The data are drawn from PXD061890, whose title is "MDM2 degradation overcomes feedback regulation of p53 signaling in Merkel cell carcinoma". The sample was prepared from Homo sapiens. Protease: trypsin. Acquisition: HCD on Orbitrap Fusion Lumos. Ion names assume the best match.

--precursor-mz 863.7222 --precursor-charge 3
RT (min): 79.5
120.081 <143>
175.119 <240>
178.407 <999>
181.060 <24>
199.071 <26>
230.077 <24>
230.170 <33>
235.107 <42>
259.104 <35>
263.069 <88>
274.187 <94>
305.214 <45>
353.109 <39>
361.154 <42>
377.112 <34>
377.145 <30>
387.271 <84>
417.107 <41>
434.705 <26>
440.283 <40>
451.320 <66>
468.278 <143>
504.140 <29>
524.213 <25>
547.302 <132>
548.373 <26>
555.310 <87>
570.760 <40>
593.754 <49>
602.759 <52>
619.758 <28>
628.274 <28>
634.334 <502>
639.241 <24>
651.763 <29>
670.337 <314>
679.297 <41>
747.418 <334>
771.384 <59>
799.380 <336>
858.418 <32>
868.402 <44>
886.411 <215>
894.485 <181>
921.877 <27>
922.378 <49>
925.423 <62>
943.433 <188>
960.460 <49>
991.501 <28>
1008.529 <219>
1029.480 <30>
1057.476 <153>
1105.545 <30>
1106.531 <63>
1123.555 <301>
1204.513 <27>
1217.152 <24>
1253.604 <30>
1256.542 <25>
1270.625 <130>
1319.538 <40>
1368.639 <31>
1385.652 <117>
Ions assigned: y1 +R = 175.119, y2 +V = 274.187, y3 +L = 387.271, y4 +C[+57.0215] = 547.302, y5 +S = 634.334, y6 +I = 747.418, y7 +F = 894.485, y8 +N = 1008.529, y9 +D = 1123.555, y10 +F = 1270.625, y11 +D = 1385.652, b1 +[+304.2071]-Y = 468.278, b2 +S = 555.310, b3 +D = 670.337, b4 +E = 799.380, b5 +S = 886.411, b6 +G = 943.433, b7 +N = 1057.476, b8 +M[+15.9949] = 1204.513, b9 +D = 1319.538, y8-NH3 = 991.501, y9-H2O = 1105.545, y9-NH3 = 1106.531, y10-NH3 = 1253.604, b5-H2O = 868.402, b6-H2O = 925.423, a1 = 440.283, a4 = 771.384, a5 = 858.418, a7 = 1029.480, int(DN) = 230.077, int(SGN) = 259.104, int(M[+15.9949]D) = 263.069, int(ISC[+57.0215]) = 361.154, int(NM[+15.9949]D) = 377.112, int(FDN) = 377.145, int(FDNF) = 524.213, F immonium = 120.081, tag ion = 305.214
Proposed sequence: [+304.2071]-YSDESGNM[+15.9949]DFDNFISC[+57.0215]LVR, probability 0.99
Share of listed intensity explained: 72%
Taxon: Homo sapiens
Measured neutral mass: 2588.145 Da